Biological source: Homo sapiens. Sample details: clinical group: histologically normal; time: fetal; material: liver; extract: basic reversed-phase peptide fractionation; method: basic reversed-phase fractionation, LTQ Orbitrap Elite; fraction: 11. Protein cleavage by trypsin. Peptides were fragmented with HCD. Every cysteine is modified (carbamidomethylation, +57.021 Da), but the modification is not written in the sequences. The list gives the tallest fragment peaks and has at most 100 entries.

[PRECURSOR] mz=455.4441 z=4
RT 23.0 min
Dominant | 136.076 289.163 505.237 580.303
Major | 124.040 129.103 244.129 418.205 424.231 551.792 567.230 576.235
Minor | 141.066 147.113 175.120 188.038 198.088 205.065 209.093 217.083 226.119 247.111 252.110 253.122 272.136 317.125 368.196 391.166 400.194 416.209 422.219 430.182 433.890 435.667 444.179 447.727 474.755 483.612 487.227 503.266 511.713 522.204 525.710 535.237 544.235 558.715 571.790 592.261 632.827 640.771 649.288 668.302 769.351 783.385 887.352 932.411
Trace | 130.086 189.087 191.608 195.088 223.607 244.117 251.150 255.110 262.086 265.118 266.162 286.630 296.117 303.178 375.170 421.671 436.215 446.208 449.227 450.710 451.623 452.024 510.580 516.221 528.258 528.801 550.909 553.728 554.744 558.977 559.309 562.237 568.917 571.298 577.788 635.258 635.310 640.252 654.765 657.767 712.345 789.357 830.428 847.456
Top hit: DKMM(ox)NGGHYTYSENR 55%; DKM(ox)MNGGHYTYSENR 45%
Positional isomers that this scan does not fully resolve.
Taxon: Homo sapiens
Labelled peaks for the first candidate:
  175.12 y1
  289.16 y2
  418.21 y3
  505.24 y4
  253.12 y4(2+)
  668.30 y5
  769.35 y6
  932.41 y7
  535.24 y8(2+)
  592.26 y10(2+)
  649.29 y11(2+)
  244.13 b2
  375.17 b3
  522.20 b4
  887.35 b8
  444.18 b8(2+)
  525.71 b9(2+)
  576.24 b10(2+)
  657.77 b11(2+)
  272.14 y2-NH3
  400.19 y3-H2O
  487.23 y4-H2O
  244.12 y4-H2O(2+)
  554.74 y9-H2O(2+)
  640.77 y11-NH3(2+)
  226.12 b2-H2O
  435.67 b8-NH3(2+)
  567.23 b10-H2O(2+)
  189.09 internal-SE-CO
  195.09 internal-GH
  217.08 internal-SE
  247.11 internal-YT-H2O
  252.11 internal-GGH
  262.09 internal-M(ox)N
  265.12 internal-YT
  136.08 immonium Y